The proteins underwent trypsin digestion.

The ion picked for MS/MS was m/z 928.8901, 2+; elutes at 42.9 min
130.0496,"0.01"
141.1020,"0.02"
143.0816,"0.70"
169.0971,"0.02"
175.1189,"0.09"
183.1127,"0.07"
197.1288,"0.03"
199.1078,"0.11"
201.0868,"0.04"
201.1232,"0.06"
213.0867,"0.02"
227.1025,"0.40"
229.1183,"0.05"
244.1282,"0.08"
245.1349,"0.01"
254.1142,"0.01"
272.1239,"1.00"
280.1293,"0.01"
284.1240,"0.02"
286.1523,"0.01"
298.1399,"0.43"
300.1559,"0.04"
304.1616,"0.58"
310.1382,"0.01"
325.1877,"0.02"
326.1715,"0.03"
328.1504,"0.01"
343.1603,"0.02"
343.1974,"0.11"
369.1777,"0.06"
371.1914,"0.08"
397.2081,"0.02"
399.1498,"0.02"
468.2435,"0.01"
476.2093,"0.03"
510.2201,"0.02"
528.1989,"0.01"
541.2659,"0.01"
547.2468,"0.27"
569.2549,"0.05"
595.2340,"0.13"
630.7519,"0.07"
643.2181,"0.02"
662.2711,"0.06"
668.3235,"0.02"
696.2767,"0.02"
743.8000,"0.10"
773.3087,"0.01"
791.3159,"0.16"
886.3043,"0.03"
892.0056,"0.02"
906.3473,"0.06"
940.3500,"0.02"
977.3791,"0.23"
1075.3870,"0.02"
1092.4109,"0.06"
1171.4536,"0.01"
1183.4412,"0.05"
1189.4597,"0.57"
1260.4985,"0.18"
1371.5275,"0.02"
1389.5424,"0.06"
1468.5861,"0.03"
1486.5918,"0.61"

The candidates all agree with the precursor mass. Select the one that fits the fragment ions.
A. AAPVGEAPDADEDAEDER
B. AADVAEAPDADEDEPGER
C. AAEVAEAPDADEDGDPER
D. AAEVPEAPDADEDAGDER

Option: D; peptide: AAEVPEAPDADEDAGDER.

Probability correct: 0.99
Matched peaks: 175.1189 y1 | 304.1616 y2 | 476.2093 y4 | 547.2468 y5 | 662.2711 y6 | 791.3159 y7 | 906.3473 y8 | 977.3791 y9 | 1092.4109 y10 | 1189.4597 y11 | 595.2340 y11²⁺ | 1260.4985 y12 | 630.7519 y12²⁺ | 1389.5424 y13 | 1486.5918 y14 | 743.8000 y14²⁺ | 143.0816 b2 | 272.1239 b3 | 371.1914 b4 | 468.2435 b5 | 668.3235 b7 | 286.1523 y2-H2O | 773.3087 y7-H2O | 1075.3870 y10-NH3 | 1171.4536 y11-H2O | 1371.5275 y13-H2O | 1468.5861 y14-H2O | 254.1142 b3-H2O | 244.1282 a3 | 343.1974 a4 | 141.1020 int AP-CO | 169.0971 int AP | 197.1288 int VP | 199.1078 int PE-CO | 201.0868 int AE | 201.1232 int EV-CO | 213.0867 int PD | 227.1025 int PE | 229.1183 int EV | 280.1293 int PEA-H2O | 284.1240 int APD | 298.1399 int PEA | 300.1559 int AEV | 326.1715 int EVP | 397.2081 int AEVP | 399.1498 int PDAD | 510.2201 int PEAPD | 643.2181 int PDADED